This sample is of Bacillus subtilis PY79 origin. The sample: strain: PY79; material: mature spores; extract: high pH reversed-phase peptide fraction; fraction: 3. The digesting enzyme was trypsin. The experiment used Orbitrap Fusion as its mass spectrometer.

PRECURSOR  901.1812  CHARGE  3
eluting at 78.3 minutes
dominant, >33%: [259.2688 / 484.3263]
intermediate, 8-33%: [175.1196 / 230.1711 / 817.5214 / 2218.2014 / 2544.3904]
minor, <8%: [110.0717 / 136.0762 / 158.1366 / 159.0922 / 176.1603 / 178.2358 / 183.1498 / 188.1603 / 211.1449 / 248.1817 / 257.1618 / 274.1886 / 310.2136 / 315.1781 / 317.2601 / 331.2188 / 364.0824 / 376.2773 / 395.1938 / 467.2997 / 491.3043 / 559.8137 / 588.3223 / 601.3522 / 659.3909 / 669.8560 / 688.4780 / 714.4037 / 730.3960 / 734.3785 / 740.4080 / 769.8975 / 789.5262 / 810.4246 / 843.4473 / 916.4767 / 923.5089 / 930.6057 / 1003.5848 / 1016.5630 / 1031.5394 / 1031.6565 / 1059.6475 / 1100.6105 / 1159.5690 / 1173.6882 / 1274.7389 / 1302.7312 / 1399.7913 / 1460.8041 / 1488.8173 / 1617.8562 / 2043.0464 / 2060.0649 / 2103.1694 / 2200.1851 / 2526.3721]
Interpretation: (tmt)-TK(tmt)EIENEWEQK(tmt)DPLVR (fairly confident)
Modified residues: a TMT 6/10/11-plex tag on the N-terminus, a TMT 6/10/11-plex tag on K2 and a TMT 6/10/11-plex tag on K11; Error: +6.0 ppm; Explained intensity: 48%; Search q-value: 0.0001; Measured neutral mass: 2700.522 Da
Fragment annotation:
159.0922 → imm W
175.1196 → y1
230.1711 → whole tag
257.1618 → y2-17
274.1886 → y2
310.2136 → internal PLV
331.2188 → b1
467.2997 → y4-17
484.3263 → y4
601.3522 → internal QK(tmt)D
688.4780 → b2
730.3960 → internal EQK(tmt)D
789.5262 → a3
817.5214 → b3
930.6057 → b4
1031.6565 → a5
1059.6475 → b5
1173.6882 → b6
1274.7389 → a7
1302.7312 → b7
1399.7913 → y9
1488.8173 → b8
1617.8562 → b9
2103.1694 → b11
2200.1851 → b12-18
2218.2014 → b12